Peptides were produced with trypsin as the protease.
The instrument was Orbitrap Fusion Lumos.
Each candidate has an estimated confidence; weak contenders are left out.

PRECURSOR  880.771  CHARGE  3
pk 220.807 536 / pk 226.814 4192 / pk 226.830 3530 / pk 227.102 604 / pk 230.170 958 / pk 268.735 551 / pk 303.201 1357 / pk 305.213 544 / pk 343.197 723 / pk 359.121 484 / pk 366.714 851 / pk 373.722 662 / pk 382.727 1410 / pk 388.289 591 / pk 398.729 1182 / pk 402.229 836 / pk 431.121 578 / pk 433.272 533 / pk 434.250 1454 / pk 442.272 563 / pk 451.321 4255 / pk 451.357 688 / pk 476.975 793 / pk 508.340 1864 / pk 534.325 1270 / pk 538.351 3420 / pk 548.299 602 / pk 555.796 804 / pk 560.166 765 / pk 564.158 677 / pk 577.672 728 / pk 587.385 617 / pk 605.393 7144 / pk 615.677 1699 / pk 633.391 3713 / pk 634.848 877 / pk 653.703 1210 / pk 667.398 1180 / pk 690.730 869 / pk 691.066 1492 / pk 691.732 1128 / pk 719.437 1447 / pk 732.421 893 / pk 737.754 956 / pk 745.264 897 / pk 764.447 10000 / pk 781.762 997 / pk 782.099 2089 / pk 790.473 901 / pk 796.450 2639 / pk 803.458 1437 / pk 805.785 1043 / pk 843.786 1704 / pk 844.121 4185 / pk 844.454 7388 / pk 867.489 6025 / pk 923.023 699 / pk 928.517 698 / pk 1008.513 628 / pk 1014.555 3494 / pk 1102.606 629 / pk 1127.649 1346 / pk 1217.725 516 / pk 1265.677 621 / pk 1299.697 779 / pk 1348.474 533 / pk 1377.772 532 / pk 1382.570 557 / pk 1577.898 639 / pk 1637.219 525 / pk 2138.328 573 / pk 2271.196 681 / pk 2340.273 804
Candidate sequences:
1. [+304.2071]-QTVYAFLGDGEM[+15.9949]DEPESK[+304.2071] [99%]
PTMs: a TMTpro tag on the N-terminus, oxidation on M12 and a TMTpro tag on K18; Chemical formula: C103[13C]14H180N22[15N]4O40S; Intensity explained: 44%; Backbone bonds with an ion: 13 of 17; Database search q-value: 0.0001; Observed mass: 2639.291 Da
Assigned peaks:
227.102  int. EP
305.213  cleaved tag
359.121  int. GDGE
373.722  y4-H2O++
382.727  y4++
433.272  b1
451.321  y1
534.325  b2
538.351  y2
605.393  a3
633.391  b3
667.398  y3
764.447  y4
796.450  b4
867.489  b5
1008.513  y6
1014.555  b6
1127.649  b7
1299.697  b9